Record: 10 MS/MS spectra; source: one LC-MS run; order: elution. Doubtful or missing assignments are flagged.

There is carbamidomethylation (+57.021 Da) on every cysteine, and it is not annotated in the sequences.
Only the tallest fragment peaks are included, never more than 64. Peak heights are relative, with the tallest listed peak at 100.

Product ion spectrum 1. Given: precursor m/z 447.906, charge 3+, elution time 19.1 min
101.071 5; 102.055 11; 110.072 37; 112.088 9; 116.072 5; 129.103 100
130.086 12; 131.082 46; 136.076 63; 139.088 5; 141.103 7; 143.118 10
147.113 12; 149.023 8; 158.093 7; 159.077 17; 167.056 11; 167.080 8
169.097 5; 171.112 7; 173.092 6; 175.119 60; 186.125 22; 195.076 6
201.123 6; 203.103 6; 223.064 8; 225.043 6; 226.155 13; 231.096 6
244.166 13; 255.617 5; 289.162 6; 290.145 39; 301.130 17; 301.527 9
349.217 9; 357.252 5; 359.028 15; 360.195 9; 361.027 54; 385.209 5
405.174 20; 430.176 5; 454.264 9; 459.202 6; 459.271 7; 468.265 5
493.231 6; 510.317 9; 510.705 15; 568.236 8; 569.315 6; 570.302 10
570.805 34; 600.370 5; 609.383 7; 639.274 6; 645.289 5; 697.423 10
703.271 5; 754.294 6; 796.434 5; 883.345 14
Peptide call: DGKDGTAPKDLPK
Conf.: 0.85
PTMs: none
Bond coverage: 5 of 12
Residues the ladder does not order: D1-A7, K9-D10
Interpreted peaks:
101.071 5 (n/a); 102.055 11 (n/a); 110.072 37 (n/a); 112.088 9 (n/a); 116.072 5 (n/a); 129.103 100 (y1-H2O+)
130.086 12 (y1-NH3+); 131.082 46 (n/a); 136.076 63 (n/a); 139.088 5 (n/a); 141.103 7 (n/a); 143.118 10 (n/a)
147.113 12 (y1+); 149.023 8 (n/a); 158.093 7 (n/a); 159.077 17 (n/a); 167.056 11 (n/a); 167.080 8 (n/a)
169.097 5 (n/a); 171.112 7 (n/a); 173.092 6 (n/a); 175.119 60 (n/a); 186.125 22 (n/a); 195.076 6 (n/a)
201.123 6 (n/a); 203.103 6 (n/a); 223.064 8 (n/a); 225.043 6 (n/a); 226.155 13 (y2-H2O+); 231.096 6 (n/a)
244.166 13 (y2+); 255.617 5 (n/a); 289.162 6 (n/a); 290.145 39 (n/a); 301.130 17 (n/a); 301.527 9 (n/a)
349.217 9 (y6++); 357.252 5 (y3+); 359.028 15 (n/a); 360.195 9 (n/a); 361.027 54 (n/a); 385.209 5 (n/a)
405.174 20 (n/a); 430.176 5 (n/a); 454.264 9 (y4-H2O+); 459.202 6 (n/a); 459.271 7 (n/a); 468.265 5 (n/a)
493.231 6 (b10++); 510.317 9 (n/a); 510.705 15 (n/a); 568.236 8 (n/a); 569.315 6 (n/a); 570.302 10 (n/a)
570.805 34 (n/a); 600.370 5 (y5+); 609.383 7 (n/a); 639.274 6 (n/a); 645.289 5 (b7+); 697.423 10 (y6+)
703.271 5 (n/a); 754.294 6 (n/a); 796.434 5 (n/a); 883.345 14 (n/a)
Likely co-fragmented peptide: SAYHEDAYDDR, charge 3, m/z 447.85; its peaks: 159.077 is b2+ | 175.119 is y1+ | 290.145 is y2+ | 405.174 is y3+ | 459.202 is b4+ | 568.236 is y4+ | 639.274 is y5+ | 703.271 is b6+ | 883.345 is y7+

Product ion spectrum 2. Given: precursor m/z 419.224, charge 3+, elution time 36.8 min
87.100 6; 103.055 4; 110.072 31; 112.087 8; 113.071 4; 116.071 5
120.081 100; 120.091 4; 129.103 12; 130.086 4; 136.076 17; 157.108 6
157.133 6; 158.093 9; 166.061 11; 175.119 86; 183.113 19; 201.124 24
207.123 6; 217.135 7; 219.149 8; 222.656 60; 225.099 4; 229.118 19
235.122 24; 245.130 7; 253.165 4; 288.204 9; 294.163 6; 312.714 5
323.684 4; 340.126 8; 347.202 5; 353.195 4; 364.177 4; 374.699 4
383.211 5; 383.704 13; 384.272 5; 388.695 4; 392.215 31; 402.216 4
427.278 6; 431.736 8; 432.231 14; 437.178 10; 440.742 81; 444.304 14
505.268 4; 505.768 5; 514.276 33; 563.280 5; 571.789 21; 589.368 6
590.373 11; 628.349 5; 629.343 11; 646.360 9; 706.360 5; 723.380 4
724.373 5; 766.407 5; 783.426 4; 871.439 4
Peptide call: no confident match

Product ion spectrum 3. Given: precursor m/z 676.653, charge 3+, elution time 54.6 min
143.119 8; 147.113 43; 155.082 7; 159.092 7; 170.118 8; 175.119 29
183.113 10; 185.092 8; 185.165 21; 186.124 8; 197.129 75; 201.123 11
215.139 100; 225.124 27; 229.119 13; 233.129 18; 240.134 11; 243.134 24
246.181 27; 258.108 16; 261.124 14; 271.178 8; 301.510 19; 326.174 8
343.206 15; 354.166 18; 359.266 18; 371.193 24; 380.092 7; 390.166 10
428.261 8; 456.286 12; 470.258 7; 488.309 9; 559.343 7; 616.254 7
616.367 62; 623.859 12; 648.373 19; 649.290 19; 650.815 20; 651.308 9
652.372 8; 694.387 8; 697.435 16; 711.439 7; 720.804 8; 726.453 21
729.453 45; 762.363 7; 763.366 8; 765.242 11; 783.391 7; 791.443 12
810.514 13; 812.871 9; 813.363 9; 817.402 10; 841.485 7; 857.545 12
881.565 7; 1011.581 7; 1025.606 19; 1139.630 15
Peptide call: not identified

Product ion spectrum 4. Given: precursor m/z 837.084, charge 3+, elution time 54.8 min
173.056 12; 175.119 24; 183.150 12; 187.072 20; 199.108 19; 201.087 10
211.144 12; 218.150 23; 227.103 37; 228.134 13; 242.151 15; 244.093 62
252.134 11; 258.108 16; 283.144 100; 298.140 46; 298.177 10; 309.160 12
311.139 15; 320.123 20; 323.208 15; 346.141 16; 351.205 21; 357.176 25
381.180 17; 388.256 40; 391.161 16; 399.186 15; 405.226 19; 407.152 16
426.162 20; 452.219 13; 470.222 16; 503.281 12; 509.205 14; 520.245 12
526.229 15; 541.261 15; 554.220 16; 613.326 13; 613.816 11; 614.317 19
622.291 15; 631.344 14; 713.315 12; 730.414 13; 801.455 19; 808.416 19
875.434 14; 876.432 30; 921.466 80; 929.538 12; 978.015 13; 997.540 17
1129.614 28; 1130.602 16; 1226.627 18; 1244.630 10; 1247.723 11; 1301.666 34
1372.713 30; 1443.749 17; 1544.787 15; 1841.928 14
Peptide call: no reliable match

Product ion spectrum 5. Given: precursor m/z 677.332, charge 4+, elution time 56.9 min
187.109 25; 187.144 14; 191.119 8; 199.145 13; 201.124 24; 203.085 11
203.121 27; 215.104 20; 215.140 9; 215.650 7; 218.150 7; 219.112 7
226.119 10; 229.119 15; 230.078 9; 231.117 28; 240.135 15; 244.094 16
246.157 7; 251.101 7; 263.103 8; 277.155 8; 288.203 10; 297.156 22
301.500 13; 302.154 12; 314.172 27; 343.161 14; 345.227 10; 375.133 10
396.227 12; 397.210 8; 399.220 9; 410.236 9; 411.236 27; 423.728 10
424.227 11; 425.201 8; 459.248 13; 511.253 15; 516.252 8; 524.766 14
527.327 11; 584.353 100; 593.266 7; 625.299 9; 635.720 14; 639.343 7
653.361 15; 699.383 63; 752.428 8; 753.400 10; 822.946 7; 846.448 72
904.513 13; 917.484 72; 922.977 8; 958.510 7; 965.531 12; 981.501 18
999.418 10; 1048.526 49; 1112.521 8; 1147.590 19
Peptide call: none found

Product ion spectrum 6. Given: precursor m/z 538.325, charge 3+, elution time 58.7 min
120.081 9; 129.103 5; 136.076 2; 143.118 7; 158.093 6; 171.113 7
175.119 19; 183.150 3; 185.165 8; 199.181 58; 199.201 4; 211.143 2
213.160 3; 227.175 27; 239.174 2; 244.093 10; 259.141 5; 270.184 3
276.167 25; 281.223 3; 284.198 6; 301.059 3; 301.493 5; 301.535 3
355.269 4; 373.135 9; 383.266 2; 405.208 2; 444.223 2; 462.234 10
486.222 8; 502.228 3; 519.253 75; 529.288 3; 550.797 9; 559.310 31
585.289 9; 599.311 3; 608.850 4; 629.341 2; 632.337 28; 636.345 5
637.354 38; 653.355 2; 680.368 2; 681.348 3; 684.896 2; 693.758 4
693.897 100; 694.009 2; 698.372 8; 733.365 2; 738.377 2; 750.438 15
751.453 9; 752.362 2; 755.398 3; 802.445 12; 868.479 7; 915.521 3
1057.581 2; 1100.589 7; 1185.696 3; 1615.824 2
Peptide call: LLLGVPLRDVTGGFR
Conf.: 0.98
PTMs: none
Bond coverage: 6 of 14
Residues the ladder does not order: G4-V5, P6-D9, V10-F14
Interpreted peaks:
120.081 9 (imm F); 129.103 5 (n/a); 136.076 2 (n/a); 143.118 7 (internal LG-CO); 158.093 6 (y1-NH3+); 171.113 7 (internal LG)
175.119 19 (y1+); 183.150 3 (internal PL-CO); 185.165 8 (n/a); 199.181 58 (a2+); 199.201 4 (n/a); 211.143 2 (internal PL)
213.160 3 (n/a); 227.175 27 (b2+); 239.174 2 (n/a); 244.093 10 (n/a); 259.141 5 (n/a); 270.184 3 (n/a)
276.167 25 (n/a); 281.223 3 (n/a); 284.198 6 (internal LLG); 301.059 3 (n/a); 301.493 5 (n/a); 301.535 3 (n/a)
355.269 4 (n/a); 373.135 9 (n/a); 383.266 2 (internal LLGV); 405.208 2 (n/a); 444.223 2 (n/a); 462.234 10 (n/a)
486.222 8 (n/a); 502.228 3 (n/a); 519.253 75 (n/a); 529.288 3 (n/a); 550.797 9 (y10-NH3++); 559.310 31 (y10++)
585.289 9 (n/a); 599.311 3 (n/a); 608.850 4 (n/a); 629.341 2 (n/a); 632.337 28 (n/a); 636.345 5 (y6+)
637.354 38 (y12++); 653.355 2 (n/a); 680.368 2 (n/a); 681.348 3 (n/a); 684.896 2 (y13-H2O++); 693.758 4 (n/a)
693.897 100 (y13++); 694.009 2 (n/a); 698.372 8 (n/a); 733.365 2 (y7-H2O+); 738.377 2 (n/a); 750.438 15 (y14++)
751.453 9 (n/a); 752.362 2 (n/a); 755.398 3 (n/a); 802.445 12 (n/a); 868.479 7 (n/a); 915.521 3 (n/a)
1057.581 2 (n/a); 1100.589 7 (y10-NH3+); 1185.696 3 (n/a); 1615.824 2 (n/a)

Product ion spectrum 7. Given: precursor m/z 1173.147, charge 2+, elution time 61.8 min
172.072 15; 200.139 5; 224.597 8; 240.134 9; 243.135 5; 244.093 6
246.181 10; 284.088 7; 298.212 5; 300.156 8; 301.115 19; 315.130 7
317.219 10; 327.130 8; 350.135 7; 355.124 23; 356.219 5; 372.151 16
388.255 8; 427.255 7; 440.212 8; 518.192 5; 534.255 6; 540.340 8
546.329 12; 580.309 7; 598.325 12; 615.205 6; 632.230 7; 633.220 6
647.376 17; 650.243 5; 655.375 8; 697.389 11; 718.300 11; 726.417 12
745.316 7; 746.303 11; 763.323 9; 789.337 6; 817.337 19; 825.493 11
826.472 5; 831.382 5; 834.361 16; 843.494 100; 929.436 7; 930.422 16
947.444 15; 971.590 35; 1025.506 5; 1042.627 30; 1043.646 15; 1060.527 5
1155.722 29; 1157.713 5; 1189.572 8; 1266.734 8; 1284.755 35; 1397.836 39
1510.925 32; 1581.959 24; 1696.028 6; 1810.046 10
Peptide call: none found

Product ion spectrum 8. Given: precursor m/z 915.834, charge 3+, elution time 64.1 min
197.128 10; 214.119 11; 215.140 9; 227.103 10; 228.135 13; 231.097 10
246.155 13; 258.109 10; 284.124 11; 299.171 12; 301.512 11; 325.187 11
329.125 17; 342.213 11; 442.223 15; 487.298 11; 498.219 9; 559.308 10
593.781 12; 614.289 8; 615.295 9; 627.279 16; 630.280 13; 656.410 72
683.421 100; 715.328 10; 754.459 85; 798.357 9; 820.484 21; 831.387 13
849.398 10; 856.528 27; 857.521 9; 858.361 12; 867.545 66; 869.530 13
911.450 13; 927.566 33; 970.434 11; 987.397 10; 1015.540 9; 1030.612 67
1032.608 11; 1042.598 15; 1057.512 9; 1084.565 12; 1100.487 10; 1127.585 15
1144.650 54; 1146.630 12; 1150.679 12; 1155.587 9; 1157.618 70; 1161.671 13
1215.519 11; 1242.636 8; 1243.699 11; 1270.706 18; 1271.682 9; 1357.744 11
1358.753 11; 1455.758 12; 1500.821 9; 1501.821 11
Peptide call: no peptide assigned

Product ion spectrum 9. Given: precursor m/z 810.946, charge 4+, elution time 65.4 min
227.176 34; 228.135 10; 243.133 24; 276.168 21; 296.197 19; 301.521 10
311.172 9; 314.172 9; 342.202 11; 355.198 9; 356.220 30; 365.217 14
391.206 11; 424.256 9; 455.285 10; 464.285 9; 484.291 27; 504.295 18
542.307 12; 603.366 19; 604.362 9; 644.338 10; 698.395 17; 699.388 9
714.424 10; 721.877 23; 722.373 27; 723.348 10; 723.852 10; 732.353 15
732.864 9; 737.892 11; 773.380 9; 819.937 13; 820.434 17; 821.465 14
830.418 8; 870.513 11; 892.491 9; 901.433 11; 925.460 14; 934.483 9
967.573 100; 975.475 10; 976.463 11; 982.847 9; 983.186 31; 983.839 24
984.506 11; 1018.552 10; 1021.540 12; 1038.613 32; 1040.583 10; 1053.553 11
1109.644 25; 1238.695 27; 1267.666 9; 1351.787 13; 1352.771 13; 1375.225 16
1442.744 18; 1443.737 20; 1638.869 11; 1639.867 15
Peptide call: unknown

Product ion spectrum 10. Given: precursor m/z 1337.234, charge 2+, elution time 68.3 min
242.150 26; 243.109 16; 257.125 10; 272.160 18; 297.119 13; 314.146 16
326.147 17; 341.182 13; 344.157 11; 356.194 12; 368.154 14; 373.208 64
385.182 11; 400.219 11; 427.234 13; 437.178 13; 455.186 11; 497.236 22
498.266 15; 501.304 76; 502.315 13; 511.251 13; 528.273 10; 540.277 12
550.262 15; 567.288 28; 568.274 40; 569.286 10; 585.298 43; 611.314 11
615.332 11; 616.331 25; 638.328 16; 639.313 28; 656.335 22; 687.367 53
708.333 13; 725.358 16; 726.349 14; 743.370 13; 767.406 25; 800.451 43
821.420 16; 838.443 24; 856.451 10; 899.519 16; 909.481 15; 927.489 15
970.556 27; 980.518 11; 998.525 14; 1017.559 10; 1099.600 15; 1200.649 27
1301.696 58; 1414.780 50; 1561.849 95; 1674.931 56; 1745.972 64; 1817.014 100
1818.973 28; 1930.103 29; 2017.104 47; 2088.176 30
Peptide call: none found

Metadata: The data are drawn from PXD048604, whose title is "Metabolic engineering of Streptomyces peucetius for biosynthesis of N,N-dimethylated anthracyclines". The sample material stems from Streptomyces peucetius subsp. caesius. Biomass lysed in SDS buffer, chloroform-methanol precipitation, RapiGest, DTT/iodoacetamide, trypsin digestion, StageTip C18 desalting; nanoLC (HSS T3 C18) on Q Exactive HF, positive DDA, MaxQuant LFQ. Protease for the digest: trypsin. MS2 spectra: HCD, acquired on Q Exactive HF.